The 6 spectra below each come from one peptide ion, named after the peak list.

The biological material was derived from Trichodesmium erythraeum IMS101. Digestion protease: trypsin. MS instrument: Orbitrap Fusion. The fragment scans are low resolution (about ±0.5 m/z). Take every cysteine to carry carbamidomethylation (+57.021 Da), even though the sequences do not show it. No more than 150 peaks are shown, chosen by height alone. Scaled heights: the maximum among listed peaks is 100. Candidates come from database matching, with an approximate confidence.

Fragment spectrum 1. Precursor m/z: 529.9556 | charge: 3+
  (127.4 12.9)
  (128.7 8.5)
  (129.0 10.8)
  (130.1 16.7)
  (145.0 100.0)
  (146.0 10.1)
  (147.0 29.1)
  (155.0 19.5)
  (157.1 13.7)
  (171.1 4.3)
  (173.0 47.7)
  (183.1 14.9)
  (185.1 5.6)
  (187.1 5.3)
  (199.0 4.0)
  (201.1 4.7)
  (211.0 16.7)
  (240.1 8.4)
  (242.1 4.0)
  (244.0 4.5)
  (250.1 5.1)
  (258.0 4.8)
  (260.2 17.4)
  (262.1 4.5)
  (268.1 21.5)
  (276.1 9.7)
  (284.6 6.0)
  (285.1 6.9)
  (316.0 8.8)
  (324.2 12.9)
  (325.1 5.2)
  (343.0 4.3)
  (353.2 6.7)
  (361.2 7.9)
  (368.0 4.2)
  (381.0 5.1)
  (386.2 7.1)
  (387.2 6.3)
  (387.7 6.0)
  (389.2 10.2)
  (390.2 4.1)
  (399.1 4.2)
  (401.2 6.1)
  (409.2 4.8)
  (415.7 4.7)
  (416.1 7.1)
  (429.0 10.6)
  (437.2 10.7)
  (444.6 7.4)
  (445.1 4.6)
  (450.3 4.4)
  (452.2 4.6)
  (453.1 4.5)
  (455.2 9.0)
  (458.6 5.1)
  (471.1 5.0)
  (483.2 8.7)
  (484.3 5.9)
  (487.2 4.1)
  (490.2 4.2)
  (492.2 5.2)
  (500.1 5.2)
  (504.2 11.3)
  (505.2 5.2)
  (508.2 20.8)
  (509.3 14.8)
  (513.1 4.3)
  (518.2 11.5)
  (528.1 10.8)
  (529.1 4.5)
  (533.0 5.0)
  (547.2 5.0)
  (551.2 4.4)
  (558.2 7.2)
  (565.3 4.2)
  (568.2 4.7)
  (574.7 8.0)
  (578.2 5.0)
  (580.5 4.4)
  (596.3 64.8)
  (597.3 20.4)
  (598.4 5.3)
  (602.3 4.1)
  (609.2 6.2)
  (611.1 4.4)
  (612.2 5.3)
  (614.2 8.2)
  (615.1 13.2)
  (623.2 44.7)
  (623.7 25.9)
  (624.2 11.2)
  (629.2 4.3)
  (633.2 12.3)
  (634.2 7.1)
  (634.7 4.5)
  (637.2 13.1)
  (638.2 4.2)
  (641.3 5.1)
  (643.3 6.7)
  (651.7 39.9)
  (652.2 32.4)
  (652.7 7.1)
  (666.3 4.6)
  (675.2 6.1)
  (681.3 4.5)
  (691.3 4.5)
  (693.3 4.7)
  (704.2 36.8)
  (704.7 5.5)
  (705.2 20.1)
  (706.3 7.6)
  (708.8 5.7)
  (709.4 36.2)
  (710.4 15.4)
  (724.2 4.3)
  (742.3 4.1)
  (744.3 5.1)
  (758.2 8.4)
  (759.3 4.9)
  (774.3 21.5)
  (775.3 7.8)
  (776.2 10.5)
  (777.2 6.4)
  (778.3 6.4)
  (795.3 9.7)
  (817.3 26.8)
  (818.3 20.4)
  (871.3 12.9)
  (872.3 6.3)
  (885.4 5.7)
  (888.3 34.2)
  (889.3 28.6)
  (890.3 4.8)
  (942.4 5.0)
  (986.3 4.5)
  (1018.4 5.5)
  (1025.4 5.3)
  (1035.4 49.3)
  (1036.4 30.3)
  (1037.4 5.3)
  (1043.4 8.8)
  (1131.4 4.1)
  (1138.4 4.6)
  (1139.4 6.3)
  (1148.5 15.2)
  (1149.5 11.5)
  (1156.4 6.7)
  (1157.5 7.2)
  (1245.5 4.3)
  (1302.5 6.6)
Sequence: TALGPLFNHEFTLK
How sure: 99%
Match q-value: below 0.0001 | From protein: Uncharacterized protein (Tery_1093, Q116W5)
Ions assigned:
  145.0 a2
  1035.4 y8
  173.0 b2
  623.2 y10++
  651.7 y11++
  888.3 y7
  1036.4 y8 iso1
  147.0 y1
  774.3 y6
  268.1 b3-H2O
  508.2 y4
  155.0 b2-H2O
  260.2 y2
  1148.5 y9
  637.2 y5
  871.3 y7-NH3
  518.2 y8++
  1149.5 y9 iso1
  129.0 y1-H2O
  614.2 b11++ or y10-H2O++
  574.7 y9++
  361.2 y3
  775.3 y6 iso1
  872.3 y7-NH3 iso1
  343.0 b4
  1245.5 y10
  638.2 y5 iso1
  242.1 y2-H2O

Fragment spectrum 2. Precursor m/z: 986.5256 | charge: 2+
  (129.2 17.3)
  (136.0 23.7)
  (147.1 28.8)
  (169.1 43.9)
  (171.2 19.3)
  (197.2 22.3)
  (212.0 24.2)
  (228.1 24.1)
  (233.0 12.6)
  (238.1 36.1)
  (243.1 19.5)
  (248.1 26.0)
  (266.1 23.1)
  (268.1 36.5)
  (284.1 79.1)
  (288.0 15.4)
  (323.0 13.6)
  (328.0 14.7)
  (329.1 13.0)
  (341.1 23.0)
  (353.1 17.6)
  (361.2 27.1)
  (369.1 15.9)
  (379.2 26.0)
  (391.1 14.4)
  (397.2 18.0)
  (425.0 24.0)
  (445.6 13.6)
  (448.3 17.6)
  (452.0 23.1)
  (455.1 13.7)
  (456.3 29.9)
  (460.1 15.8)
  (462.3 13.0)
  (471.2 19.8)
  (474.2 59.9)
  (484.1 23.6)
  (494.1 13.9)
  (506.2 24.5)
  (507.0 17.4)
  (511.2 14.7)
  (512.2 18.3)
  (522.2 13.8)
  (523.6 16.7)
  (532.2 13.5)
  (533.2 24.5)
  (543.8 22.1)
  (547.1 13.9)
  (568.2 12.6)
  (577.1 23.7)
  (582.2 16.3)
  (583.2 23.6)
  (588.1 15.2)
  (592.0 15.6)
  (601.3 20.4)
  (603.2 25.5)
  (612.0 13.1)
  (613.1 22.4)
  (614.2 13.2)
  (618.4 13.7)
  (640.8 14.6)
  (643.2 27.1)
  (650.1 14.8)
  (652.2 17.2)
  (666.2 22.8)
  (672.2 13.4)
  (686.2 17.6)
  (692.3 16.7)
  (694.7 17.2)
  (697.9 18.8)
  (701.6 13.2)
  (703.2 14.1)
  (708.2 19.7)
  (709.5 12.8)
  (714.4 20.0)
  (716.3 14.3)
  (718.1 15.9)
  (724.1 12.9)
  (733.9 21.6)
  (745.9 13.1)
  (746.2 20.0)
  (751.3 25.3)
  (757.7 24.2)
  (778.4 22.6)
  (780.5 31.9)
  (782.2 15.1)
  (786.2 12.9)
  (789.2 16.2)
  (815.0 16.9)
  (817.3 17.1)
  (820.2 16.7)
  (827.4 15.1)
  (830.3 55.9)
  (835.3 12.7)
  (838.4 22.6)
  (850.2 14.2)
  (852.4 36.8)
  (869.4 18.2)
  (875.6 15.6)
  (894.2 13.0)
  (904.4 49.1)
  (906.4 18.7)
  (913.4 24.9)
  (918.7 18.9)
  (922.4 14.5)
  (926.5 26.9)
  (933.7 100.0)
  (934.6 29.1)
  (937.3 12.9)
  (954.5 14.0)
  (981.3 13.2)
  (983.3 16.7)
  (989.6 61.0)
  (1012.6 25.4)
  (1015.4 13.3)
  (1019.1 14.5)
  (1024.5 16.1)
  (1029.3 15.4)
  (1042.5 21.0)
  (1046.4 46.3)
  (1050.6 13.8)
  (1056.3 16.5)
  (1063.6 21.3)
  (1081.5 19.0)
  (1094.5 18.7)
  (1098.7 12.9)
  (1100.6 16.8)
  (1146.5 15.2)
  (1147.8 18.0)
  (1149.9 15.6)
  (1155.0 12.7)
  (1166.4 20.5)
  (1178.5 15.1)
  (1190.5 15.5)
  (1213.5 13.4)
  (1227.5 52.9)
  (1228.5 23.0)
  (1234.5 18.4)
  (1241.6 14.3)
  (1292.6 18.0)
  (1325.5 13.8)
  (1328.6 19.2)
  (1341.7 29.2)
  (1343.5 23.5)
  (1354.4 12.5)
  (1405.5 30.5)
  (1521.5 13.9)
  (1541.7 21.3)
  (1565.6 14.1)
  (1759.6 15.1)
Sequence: GIPVSLNGQEM(ox)GGIELITK
How sure: 90%
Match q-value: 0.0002 | From protein: Argininosuccinate synthase (argG, Q117P0)
Ions assigned:
  474.2 y4
  830.3 y8
  268.1 b3
  1405.5 y13
  456.3 y4-H2O
  147.1 y1
  361.2 y3
  248.1 y2
  603.2 y5
  171.2 b2
  1234.5 y11
  716.3 y6

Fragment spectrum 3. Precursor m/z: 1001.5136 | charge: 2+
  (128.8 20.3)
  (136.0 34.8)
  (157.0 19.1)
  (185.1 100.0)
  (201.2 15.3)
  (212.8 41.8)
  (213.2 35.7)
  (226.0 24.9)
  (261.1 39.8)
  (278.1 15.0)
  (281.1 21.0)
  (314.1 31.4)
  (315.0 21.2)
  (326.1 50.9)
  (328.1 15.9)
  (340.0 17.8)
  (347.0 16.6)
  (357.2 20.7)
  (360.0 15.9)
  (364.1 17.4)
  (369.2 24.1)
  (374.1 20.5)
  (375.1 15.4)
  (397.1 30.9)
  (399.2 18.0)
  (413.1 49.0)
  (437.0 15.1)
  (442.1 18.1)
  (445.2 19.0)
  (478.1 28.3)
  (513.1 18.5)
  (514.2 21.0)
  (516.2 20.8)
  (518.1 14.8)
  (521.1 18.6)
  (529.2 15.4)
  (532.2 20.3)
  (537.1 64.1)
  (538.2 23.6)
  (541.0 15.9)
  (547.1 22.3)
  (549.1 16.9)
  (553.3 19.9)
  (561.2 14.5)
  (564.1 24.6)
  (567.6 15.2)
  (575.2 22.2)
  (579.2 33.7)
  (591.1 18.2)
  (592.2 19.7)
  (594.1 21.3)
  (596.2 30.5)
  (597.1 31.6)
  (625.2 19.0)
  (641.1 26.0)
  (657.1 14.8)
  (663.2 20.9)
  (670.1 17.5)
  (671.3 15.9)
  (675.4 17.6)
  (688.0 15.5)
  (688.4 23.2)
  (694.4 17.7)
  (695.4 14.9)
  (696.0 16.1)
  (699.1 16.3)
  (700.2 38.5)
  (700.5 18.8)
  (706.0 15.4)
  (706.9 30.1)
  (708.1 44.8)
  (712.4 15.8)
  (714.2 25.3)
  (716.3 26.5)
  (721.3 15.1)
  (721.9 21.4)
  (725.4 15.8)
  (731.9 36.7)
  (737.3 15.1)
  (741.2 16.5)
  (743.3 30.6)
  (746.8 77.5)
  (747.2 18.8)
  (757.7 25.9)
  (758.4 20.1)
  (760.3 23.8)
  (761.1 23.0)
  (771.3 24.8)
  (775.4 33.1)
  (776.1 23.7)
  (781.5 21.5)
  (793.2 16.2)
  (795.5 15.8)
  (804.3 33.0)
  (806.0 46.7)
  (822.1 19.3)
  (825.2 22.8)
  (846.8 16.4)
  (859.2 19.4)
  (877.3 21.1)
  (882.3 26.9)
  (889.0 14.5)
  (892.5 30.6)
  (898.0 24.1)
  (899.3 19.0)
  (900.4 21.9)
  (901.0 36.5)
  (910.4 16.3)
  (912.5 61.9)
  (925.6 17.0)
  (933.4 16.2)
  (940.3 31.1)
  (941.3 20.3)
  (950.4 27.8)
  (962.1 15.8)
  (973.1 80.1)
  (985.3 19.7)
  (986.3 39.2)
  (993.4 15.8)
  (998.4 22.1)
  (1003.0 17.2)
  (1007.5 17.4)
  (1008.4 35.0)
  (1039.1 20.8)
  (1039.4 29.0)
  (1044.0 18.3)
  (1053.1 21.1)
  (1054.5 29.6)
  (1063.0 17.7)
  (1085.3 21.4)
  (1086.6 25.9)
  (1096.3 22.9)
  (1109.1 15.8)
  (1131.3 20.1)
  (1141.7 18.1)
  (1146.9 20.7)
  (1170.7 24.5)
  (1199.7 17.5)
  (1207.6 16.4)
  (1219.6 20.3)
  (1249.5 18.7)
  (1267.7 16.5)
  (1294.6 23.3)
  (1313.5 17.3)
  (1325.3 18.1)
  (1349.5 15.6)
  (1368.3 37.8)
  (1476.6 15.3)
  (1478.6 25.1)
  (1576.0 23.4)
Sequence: IVLAEYDLADQAYYLNK
How sure: 99%
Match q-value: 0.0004 | From protein: Methionine synthase (Tery_1073, Q116Y2)
Ions assigned:
  185.1 a2
  537.1 y4
  326.1 b3
  261.1 y2
  700.2 y5
  213.2 b2
  136.0 imm(Y)
  804.3 b7
  397.1 b4
  882.3 y7-NH3
  771.3 y6
  369.2 a4
  538.2 y4 iso1
  1085.3 y9
  374.1 y3
  899.3 y7
  1313.5 y11
  1476.6 y12

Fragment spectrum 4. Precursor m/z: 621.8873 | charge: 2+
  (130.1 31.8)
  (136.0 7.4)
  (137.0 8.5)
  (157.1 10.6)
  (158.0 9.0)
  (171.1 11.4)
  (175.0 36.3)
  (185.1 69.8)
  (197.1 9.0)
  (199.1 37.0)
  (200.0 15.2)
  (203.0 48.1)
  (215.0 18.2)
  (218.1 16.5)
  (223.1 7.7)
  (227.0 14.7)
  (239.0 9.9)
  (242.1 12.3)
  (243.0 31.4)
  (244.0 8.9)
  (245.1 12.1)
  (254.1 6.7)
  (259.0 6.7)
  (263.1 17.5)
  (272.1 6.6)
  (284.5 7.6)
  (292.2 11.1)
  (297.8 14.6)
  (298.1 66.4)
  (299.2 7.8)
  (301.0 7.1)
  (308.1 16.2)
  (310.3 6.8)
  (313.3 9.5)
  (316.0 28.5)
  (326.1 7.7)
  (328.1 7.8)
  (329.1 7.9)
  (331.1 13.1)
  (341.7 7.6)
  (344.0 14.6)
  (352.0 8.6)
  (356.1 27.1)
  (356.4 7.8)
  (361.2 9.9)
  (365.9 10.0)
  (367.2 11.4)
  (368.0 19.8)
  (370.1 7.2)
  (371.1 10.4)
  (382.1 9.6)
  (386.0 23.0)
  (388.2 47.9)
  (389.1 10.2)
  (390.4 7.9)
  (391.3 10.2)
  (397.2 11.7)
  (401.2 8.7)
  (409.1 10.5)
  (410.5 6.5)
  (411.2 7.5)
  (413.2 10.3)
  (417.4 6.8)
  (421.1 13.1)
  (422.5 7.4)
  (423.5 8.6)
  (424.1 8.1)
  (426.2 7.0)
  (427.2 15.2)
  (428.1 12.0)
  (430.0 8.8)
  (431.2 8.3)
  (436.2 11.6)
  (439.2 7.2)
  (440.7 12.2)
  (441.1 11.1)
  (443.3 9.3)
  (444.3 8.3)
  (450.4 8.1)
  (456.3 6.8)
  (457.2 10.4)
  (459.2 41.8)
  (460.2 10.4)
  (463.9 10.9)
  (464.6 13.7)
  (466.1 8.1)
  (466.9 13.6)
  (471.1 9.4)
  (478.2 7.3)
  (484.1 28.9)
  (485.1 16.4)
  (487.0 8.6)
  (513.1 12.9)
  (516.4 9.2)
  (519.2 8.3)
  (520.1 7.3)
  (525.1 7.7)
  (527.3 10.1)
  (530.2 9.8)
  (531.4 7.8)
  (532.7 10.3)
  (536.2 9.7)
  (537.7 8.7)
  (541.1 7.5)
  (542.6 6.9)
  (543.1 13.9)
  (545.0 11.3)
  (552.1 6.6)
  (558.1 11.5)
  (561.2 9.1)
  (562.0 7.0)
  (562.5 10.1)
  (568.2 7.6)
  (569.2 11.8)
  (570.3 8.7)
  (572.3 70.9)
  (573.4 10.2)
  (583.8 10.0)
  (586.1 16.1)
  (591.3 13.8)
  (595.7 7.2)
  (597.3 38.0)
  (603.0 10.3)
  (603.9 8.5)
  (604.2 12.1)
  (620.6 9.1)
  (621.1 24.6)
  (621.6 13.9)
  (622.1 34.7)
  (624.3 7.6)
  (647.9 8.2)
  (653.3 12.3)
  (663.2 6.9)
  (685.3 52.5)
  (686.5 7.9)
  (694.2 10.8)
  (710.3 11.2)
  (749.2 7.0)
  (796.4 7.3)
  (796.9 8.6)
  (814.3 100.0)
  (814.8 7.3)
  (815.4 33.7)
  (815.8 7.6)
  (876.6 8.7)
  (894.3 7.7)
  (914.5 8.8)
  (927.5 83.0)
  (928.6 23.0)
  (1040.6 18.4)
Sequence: TTLLEILAGLAK
How sure: 99%
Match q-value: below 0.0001 | From protein: ABC transporter related (Tery_3746, Q10Y75)
Ions assigned:
  814.3 y8
  927.5 y9
  572.3 y6
  185.1 b2-H2O
  298.1 b3-H2O
  685.3 y7
  203.0 b2
  388.2 y4
  459.2 y5
  175.0 a2
  928.6 y9 iso1
  1040.6 y10
  218.1 y2
  331.1 y3
  653.3 b6-H2O
  441.1 y5-H2O
  371.1 y4-NH3
  460.2 y5 iso1
  389.1 y4 iso1
  573.4 y6 iso1
  530.2 a5
  401.2 a4
  411.2 b4-H2O
  796.4 y8-H2O
  370.1 y4-H2O

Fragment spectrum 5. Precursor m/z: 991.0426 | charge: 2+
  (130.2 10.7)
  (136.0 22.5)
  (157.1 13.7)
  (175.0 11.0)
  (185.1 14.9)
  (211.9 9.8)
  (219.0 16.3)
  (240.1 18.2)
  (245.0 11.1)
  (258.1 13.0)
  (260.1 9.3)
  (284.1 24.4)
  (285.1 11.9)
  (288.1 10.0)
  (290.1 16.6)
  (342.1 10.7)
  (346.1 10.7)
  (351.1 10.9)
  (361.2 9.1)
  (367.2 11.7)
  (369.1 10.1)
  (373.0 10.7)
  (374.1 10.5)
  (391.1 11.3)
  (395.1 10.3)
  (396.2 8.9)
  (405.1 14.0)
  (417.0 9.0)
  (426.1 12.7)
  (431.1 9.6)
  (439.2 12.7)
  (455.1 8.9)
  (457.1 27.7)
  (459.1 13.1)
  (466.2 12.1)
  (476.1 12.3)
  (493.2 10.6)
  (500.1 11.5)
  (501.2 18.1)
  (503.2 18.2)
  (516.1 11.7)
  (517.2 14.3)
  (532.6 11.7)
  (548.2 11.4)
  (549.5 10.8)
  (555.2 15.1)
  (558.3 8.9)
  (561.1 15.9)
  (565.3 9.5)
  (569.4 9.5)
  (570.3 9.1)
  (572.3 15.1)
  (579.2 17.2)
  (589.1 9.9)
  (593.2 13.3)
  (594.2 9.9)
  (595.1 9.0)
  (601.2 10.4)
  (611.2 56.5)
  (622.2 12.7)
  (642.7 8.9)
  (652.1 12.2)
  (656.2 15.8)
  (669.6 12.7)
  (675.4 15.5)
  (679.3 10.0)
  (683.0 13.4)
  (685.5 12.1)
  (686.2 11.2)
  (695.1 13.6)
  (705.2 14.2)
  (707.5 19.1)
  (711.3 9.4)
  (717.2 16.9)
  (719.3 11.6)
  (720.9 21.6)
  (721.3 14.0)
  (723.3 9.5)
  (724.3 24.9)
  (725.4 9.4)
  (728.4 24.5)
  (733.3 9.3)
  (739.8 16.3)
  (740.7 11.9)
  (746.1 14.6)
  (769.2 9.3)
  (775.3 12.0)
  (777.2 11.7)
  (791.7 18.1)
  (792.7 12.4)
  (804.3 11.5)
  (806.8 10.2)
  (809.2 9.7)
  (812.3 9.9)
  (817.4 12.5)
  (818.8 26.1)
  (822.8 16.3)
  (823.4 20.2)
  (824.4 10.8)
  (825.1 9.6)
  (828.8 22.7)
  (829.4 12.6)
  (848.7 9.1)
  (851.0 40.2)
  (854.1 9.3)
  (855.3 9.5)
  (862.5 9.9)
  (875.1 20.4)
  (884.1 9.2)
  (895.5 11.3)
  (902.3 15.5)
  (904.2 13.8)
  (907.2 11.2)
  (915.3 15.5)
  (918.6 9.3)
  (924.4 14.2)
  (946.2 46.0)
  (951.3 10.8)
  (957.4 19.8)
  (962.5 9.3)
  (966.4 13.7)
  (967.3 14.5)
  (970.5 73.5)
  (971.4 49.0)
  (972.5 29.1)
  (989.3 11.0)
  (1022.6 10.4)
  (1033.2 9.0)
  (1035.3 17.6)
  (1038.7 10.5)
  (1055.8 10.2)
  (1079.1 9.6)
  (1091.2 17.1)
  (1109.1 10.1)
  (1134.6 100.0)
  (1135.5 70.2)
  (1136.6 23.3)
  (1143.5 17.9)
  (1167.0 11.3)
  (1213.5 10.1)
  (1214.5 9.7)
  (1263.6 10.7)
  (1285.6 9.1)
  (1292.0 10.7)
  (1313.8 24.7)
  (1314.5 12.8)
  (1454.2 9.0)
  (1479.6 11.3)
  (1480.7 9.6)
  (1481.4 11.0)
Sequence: ALVFADTEPITVLPAGPNR
How sure: 99%
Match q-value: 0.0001 | From protein: NAD kinase (nadK, Q10ZN3)
Ions assigned:
  1134.6 y11
  1135.5 y11 iso1
  611.2 y6
  724.3 y7
  284.1 b3
  823.4 y8
  185.1 b2
  924.4 y9
  157.1 a2 or y1-H2O
  593.2 y6-H2O
  426.1 y4-NH3
  829.4 b8-H2O
  175.0 y1
  824.4 y8 iso1
  1263.6 y12
  369.1 y3-NH3
  431.1 b4
  725.4 y7 iso1

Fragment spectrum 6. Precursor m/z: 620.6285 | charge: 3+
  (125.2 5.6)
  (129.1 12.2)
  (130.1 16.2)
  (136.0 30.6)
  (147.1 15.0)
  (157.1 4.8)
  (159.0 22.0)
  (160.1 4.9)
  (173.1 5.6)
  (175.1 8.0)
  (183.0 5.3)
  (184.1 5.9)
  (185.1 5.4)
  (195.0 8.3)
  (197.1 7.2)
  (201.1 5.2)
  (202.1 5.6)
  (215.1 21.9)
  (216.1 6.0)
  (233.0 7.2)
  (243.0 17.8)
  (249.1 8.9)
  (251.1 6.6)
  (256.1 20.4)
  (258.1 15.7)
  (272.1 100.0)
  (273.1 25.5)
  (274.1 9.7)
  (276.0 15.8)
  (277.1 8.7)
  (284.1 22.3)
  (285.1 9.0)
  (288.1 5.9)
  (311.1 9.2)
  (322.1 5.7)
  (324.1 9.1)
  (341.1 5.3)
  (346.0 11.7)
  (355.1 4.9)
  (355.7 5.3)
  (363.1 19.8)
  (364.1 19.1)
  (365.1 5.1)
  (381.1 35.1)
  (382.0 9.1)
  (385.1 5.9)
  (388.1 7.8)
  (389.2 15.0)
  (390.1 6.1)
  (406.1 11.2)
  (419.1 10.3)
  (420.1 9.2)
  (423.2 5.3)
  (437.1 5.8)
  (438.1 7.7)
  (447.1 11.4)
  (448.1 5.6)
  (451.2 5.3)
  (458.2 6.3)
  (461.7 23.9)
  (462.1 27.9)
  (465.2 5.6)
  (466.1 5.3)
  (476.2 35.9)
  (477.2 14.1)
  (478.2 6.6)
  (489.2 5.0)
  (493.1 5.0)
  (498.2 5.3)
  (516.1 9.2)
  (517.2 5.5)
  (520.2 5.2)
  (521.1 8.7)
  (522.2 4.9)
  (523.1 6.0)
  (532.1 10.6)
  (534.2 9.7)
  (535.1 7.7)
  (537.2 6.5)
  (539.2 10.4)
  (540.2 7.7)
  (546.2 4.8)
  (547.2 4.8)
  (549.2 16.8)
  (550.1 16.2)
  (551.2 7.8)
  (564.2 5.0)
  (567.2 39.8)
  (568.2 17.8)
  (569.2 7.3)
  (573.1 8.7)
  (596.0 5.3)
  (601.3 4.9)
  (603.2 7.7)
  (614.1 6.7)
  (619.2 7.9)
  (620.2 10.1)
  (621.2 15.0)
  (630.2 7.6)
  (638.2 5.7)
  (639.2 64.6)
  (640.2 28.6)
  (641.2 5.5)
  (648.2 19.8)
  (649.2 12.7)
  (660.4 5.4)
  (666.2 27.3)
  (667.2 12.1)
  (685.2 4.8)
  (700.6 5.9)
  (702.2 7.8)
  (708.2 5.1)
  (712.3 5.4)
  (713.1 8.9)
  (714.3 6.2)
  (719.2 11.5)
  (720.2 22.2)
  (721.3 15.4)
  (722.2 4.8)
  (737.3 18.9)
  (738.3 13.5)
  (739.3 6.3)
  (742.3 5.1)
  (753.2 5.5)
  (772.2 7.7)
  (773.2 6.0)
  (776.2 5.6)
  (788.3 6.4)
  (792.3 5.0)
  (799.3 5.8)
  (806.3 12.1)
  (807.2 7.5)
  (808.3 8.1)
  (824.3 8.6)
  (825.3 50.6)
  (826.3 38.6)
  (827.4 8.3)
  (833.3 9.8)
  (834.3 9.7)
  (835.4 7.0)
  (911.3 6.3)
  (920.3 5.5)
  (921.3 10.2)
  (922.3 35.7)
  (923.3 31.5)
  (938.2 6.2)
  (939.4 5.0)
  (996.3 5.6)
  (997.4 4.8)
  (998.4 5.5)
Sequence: ENHWVASNPWYSLEK
How sure: 99%
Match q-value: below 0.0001 | From protein: Glutathione synthetase (gshB, Q10X16)
Ions assigned:
  639.2 y5
  825.3 y6
  567.2 b4
  476.2 y4
  922.3 y7
  381.1 b3
  136.0 imm(Y)
  640.2 y5 iso1
  462.1 y7++
  666.2 b5
  284.1 b4++
  720.2 b6-NH3
  159.0 imm(W)
  648.2 b5-H2O
  363.1 b3-H2O
  737.3 b6
  568.2 b4 iso1
  549.2 b4-H2O
  276.0 y2
  258.1 y2-H2O
  147.1 y1
  389.2 y3
  477.2 y4 iso1
  129.1 y1-H2O
  806.3 b7-H2O
  667.2 b5 iso1
  719.2 b6-H2O
  539.2 a4
  382.0 b3 iso1
  824.3 b7
  195.0 y3++
  808.3 y6-NH3
  807.2 b7-H2O iso1
  458.2 y4-H2O